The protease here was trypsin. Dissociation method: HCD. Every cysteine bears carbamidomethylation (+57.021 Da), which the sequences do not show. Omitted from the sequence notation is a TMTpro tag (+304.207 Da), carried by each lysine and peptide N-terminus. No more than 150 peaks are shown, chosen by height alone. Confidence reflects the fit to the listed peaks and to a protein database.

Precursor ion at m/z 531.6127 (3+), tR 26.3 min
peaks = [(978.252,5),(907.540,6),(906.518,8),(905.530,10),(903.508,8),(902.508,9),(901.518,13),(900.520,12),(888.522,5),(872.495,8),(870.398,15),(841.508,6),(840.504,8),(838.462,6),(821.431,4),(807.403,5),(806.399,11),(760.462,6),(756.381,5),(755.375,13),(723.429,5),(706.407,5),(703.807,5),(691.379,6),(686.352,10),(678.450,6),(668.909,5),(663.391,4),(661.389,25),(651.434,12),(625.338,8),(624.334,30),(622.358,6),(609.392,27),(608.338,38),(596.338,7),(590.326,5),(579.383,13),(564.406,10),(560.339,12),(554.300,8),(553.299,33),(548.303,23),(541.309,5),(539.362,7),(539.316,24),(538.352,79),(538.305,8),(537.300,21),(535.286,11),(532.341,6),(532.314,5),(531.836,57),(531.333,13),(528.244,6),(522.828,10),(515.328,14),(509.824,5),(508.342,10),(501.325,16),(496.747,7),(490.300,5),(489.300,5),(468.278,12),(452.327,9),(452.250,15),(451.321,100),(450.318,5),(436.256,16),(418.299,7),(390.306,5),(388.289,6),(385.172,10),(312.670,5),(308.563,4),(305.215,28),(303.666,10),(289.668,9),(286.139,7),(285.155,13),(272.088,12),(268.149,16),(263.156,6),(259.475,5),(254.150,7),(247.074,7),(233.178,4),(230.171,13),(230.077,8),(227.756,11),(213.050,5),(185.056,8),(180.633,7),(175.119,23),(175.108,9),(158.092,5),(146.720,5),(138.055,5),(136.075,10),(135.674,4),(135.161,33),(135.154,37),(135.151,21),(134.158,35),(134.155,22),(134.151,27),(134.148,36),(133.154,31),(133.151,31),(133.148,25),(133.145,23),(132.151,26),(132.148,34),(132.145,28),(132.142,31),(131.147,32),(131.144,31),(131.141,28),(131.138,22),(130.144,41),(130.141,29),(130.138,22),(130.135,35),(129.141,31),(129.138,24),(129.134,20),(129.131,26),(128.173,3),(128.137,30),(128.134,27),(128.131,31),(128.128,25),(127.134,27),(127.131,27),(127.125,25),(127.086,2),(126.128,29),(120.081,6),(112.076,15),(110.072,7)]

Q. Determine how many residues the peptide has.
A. 9 residues.

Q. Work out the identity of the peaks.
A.
y1+ +K 451.32
y2+ +S 538.35
y3+ +A 609.39
y4+ +N 723.43
y5+ +D 838.46
b1+ +M[+15.9949] 452.25
b2+ +T 553.30
b3+ +A 624.33
b4+ +M 755.38
b5+ +D 870.40
y4-NH3+ 706.41
y5-NH3+ 821.43
b2-CH4SO+ 489.30
b2-H2O+ 535.29
b3-CH4SO+ 560.34
b4-CH4SO+ 691.38
b5-CH4SO+ 806.40
a3+ 596.34
tag ion 305.22
tag reporter 126.13
tag reporter 127.13
tag reporter 127.13
tag reporter 127.13
tag reporter 128.13
tag reporter 128.13
tag reporter 128.13
tag reporter 128.14
tag reporter 129.13
tag reporter 129.13
tag reporter 129.14
tag reporter 129.14
tag reporter 130.14
tag reporter 130.14
tag reporter 130.14
tag reporter 130.14
tag reporter 131.14
tag reporter 131.14
tag reporter 131.14
tag reporter 131.15
tag reporter 132.14
tag reporter 132.15
tag reporter 132.15
tag reporter 132.15
tag reporter 133.15
tag reporter 133.15
tag reporter 133.15
tag reporter 133.15
tag reporter 134.15
tag reporter 134.15
tag reporter 134.16
tag reporter 134.16
tag reporter 135.15
tag reporter 135.15
tag reporter 135.16
y1+ isotope 452.33
b2+ isotope 554.30
b3+ isotope 625.34
b4+ isotope 756.38
b5-CH4SO+ isotope 807.40

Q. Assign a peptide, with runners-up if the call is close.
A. M[+15.9949]TAMDNASK (prob. 0.90); else MTAM[+15.9949]DNASK (prob. 0.05)
Same sequence; the site is what is uncertain.

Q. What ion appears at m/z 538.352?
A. m/z 538.352 = y2+; the last 2 residues (SK), charge 1+.

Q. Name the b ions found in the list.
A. b1, b2, b3, b4 and b5.